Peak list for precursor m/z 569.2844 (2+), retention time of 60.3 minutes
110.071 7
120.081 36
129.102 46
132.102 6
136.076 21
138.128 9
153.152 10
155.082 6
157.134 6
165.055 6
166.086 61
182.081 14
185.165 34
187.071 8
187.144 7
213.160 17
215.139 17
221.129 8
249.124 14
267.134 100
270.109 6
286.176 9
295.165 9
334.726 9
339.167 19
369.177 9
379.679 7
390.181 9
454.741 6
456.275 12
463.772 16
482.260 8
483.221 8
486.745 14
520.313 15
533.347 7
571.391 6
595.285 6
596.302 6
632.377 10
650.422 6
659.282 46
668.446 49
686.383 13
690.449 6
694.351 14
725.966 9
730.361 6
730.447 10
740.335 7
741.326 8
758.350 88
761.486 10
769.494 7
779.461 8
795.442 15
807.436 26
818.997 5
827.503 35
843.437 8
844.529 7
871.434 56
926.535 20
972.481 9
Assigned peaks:
m/z 166.086: y1
m/z 267.134: y2
m/z 390.181: b3
m/z 659.282: b6
m/z 758.350: b7
m/z 379.679: b7²⁺
m/z 871.434: b8
m/z 972.481: b9
m/z 486.745: b9²⁺
m/z 249.124: y2-H2O
m/z 595.285: b6-CH4SO
m/z 694.351: b7-CH4SO
m/z 740.335: b7-H2O
m/z 741.326: b7-NH3
m/z 807.436: b8-CH4SO
m/z 843.437: a8
m/z 155.082: internal PG
m/z 185.165: internal VI-CO
m/z 187.144: internal IT-CO
m/z 213.160: internal VI
m/z 215.139: internal IT
m/z 270.109: internal PGD
m/z 369.177: internal PGDV
m/z 482.260: internal PGDVI
m/z 120.081: imm F
Shortlist:
1) KM[Oxidation]NPGDVITF - 99%
PTMs: oxidation on M2 | Molecular formula: C50H80N12O16S | Bonds covered: 5 of 9 | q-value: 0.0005 | Protein: Gamma-butyrobetaine dioxygenase (BBOX1, O75936) | Protein's organism: Homo sapiens

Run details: Sample source (organism): Homo sapiens. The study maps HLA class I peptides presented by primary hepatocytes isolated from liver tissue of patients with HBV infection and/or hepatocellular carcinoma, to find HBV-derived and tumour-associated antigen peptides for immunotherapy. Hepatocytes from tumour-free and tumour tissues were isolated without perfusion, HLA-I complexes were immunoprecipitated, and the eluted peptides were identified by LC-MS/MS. Recorded for this sample: extract: HLA-I bound peptides (immunoprecipitation). No protease was used to prepare these peptides. Fragmentation was carried out by HCD, with Orbitrap Fusion Lumos as the instrument.